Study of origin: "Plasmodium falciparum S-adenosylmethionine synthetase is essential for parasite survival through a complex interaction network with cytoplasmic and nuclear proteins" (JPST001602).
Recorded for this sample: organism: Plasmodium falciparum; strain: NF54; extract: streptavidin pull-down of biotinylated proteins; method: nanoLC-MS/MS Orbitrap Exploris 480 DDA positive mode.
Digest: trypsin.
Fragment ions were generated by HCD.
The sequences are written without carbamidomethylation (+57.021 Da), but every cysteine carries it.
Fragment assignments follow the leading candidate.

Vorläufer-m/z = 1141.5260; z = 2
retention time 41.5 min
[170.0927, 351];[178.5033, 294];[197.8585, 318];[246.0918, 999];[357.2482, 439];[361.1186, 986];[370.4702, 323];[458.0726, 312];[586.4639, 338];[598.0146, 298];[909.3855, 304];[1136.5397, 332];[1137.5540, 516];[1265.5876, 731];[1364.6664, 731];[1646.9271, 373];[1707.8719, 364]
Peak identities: y3 357.2482, y10 1136.5397, y11 1265.5876, y12 1364.6664, b2 246.0918, b3 361.1186
Sequences that fit: {"NMDITDDIVEMNNAFSDPLK": "very likely"}
PTMs: none | Elemental formula: C96H152N24O36S2 | Calculated monoisotopic mass: 2281.0242 Da | Precursor mass error: +5.8 ppm | Bonds covered: 6 of 19 | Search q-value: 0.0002 | Observed mass: 2281.037 Da | Termini: one end was not made by the enzyme | Order not fixed by the main ion series: N1-M2, I4-I8, M11-D17, P18-K20